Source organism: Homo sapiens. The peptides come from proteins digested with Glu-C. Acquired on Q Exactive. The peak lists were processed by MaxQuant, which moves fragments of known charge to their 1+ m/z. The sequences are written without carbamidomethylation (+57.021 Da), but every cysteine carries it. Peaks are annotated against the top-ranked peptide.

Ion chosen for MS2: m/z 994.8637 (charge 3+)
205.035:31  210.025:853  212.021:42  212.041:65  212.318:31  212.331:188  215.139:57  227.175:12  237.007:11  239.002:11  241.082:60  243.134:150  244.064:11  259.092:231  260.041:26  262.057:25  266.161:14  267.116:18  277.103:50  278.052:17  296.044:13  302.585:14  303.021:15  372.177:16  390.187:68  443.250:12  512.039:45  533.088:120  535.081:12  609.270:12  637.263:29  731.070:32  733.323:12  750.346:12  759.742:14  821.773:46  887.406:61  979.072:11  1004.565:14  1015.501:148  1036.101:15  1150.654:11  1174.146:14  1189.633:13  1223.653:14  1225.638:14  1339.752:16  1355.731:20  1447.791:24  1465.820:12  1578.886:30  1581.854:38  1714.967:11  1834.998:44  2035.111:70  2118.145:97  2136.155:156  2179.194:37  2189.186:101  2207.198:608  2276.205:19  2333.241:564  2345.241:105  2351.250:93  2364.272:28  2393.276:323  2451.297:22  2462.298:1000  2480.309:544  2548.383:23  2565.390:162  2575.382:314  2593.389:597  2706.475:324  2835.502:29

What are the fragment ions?
215.139 internal LT, 227.175 internal IL, 243.134 internal LE, 259.092 y2-H2O, 266.161 internal HK, 267.116 a2, 277.103 y2, 372.177 y3-H2O, 390.187 y3, 443.250 internal SILE, 609.270 a5, 637.263 b5, 733.323 b6-NH3, 750.346 b6, 887.406 b7, 1015.501 b8, 1225.638 b10, 1581.854 b13, 1834.998 b16, 2035.111 b18, 2118.145 b19-H2O, 2136.155 b19, 2179.194 a20, 2189.186 b20-H2O, 2207.198 b20, 2393.276 b21, 2462.298 b22-H2O, 2480.309 b22, 2565.390 a23, 2575.382 b23-H2O, 2593.389 b23, 2706.475 b24, 2835.502 b25

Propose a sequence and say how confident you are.
1. MYDNILHKPLSLRPGVSLTAWSILEE, confident

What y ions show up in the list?
y2 and y3.

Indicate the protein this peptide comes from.
Serine/threonine-protein kinase Sgk3 (SGK3, Q96BR1), residues 369 to 394.

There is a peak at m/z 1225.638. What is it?
The ion at m/z 1225.638 is b10, corresponding to the first 10 residues (MYDNILHKPL), charge 1+.

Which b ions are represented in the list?
b5, b6, b7, b8, b10, b13, b16, b18, b19, b20, b21, b22, b23, b24 and b25.